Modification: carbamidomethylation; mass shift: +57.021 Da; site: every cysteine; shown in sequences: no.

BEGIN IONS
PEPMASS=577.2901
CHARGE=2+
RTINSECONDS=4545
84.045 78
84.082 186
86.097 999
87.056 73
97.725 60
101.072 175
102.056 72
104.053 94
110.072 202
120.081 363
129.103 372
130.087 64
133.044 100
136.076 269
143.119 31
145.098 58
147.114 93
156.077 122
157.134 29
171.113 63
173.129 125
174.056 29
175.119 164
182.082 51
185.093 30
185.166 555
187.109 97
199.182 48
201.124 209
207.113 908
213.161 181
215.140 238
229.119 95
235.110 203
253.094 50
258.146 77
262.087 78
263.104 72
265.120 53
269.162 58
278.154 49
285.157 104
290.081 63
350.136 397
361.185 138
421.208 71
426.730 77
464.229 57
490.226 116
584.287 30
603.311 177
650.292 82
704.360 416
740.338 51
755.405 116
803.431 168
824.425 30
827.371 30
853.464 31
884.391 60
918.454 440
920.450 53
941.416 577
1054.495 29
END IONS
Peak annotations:
84.045: Imm-E-H2O
86.097: Imm-L/I
102.056: Imm-E
104.053: Imm-M
120.081: Imm-F
175.119: y1
185.166: a2
213.161: b2
464.229: y4
740.338: y6
827.371: y7
884.391: y8
941.416: y9
1054.495: y10
Peptide: VLGGSFESAMR
How sure: 0.95
Monoisotopic mass: 1152.5597 Da
Mass error: +5.1 ppm
Explained intensity: 32%
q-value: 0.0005
Neutral mass: 1152.566 Da
Residues whose order the peaks leave open: F6-E7, S8-M10

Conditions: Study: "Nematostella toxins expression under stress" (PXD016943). Taxon: Nematostella vectensis. Three female polyps per tube frozen in liquid nitrogen, lysed in 8 M urea/400 mM ammonium bicarbonate, centrifuged, BCA assay; 10 µg protein analysed by LC-MS/MS on Q Exactive Plus, label-free quantification, technical triplicates. Sample details: material: whole polyps (3 females pooled); strain: North Carolina population; treatment: control (20 °C, normal conditions). Protein digestion was performed with trypsin. Note that fragmentation was by HCD.